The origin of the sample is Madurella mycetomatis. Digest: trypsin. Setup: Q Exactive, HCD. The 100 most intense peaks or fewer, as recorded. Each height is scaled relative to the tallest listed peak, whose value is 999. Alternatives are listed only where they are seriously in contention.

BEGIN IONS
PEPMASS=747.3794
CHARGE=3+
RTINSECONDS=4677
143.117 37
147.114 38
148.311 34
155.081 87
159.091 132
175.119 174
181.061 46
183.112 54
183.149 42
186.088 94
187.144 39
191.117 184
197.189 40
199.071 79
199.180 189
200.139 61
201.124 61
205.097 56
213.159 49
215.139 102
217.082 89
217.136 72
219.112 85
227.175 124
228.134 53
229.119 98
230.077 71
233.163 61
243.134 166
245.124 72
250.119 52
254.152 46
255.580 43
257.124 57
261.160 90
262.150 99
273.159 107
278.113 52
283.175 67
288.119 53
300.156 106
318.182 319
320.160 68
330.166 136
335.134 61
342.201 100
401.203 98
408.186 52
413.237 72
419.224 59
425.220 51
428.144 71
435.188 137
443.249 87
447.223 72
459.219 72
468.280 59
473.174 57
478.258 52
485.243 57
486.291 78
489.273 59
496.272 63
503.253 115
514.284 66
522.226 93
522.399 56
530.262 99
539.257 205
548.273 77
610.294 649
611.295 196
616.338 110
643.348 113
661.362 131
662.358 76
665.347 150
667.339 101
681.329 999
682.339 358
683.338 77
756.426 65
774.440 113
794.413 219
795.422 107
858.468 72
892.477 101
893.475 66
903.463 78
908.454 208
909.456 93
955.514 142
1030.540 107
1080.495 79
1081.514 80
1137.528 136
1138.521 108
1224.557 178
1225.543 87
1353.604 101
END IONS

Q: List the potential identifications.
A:
  FATDLLLIESGGDNLAANYSR | 99%

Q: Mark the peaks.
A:
175.119  y1+
186.088  int. AN
191.117  a2+
199.071  int. TD-H2O
199.180  int. LL-CO
200.139  int. NL-CO
201.124  int. DL-CO
215.139  int. IE-CO
217.082  int. TD
219.112  b2+
227.175  int. LL
228.134  int. NL
229.119  int. DL
230.077  int. DN
243.134  int. IE
245.124  y2-NH3+
250.119  int. NY-CO
257.124  int. AAN
262.150  y2+
278.113  int. NY
288.119  int. ATD
320.160  b3+
330.166  int. TDL
342.201  int. DLL
401.203  int. ATDL
408.186  y3-NH3+
425.220  y3+
435.188  b4+
443.249  int. TDLL
522.226  y4-NH3+
530.262  b5-H2O+
539.257  y4+
548.273  b5+
610.294  y5+
611.295  y5+ iso1
643.348  b6-H2O+
661.362  b6+
681.329  y6+
682.339  y6+ iso1
683.338  y6+ iso2
756.426  b7-H2O+
774.440  b7+
794.413  y7+
795.422  y7+ iso1
903.463  y17++
908.454  y8+
909.456  y8+ iso1
1080.495  y10+
1137.528  y11+
1224.557  y12+
1353.604  y13+

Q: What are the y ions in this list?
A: y1, y2, y3, y4, y5, y6, y7, y8, y10, y11, y12, y13 and y17.